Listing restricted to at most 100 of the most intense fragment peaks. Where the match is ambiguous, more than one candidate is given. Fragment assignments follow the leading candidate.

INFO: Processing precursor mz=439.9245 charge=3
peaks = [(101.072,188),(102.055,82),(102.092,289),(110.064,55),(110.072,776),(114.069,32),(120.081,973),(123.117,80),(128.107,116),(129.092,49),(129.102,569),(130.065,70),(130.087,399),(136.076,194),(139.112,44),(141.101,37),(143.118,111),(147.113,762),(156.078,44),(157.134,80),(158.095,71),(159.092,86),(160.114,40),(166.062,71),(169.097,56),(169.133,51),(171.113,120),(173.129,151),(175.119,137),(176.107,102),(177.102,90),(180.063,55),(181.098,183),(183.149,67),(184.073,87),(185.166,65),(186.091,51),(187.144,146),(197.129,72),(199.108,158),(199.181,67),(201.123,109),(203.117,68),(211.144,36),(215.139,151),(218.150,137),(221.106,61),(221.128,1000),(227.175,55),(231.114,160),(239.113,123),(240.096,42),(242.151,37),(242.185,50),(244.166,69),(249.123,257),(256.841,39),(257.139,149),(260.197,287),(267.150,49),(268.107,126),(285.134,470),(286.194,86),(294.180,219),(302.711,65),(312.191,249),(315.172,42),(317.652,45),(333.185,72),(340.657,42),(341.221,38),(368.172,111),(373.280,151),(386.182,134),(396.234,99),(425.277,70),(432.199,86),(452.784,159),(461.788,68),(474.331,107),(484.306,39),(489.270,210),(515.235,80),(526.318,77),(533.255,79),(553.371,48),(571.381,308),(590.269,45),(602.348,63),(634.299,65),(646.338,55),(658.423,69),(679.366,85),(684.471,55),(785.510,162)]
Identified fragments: y1 +K at 147.11; y2 +L at 260.20; y3 +L at 373.28; y3^2 at 187.14; y4 +T at 474.33; y5 +P at 571.38; y5^2 at 286.19; y6 +L at 684.47; y7 +T at 785.51; y8^2 +H at 461.79; b2 +TF at 249.12; b4 +FH at 533.26; b5 +T at 634.30; b5^2 at 317.65; y1-H2O at 129.10; y1-NH3 at 130.09; y2-H2O at 242.19; y5-H2O at 553.37; y8-H2O^2 at 452.78; y9-H2O^2 at 526.32; b2-H2O at 231.11; b4-H2O at 515.24; a2 at 221.13; int PT-CO at 171.11; int PT-H2O at 181.10; int LP-CO at 183.15; int TL-H2O at 197.13; int PT at 199.11; int LL-CO at 199.18; int LP at 211.14; int TL at 215.14; int LL at 227.18; int HT at 239.11; int FH-CO at 257.14; int FH at 285.13; int TLP-H2O at 294.18; int TLP at 312.19; int FHT-H2O at 368.17; int FHT at 386.18; int LPTL at 425.28; imm(H) at 110.07; imm(F) at 120.08
Possible peptides:
* TFFHTLPTLLK	99%
Mods: none; Error: +1.8 ppm; Cleavages seen: 9 of 10; Source protein: Armadillo repeat-containing protein 1 (CELE_K05C4.7, Q9XUU5); Location: 34-44

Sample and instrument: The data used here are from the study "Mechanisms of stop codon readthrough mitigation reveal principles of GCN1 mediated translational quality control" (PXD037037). Species in the dataset: Caenorhabditis elegans and Homo sapiens. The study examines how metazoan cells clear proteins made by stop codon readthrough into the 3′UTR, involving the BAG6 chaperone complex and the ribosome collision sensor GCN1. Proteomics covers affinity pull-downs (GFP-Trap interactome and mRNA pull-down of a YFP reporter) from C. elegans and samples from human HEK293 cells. The peptides result from digestion with trypsin. Instrument: Q Exactive HF (fragmentation by HCD).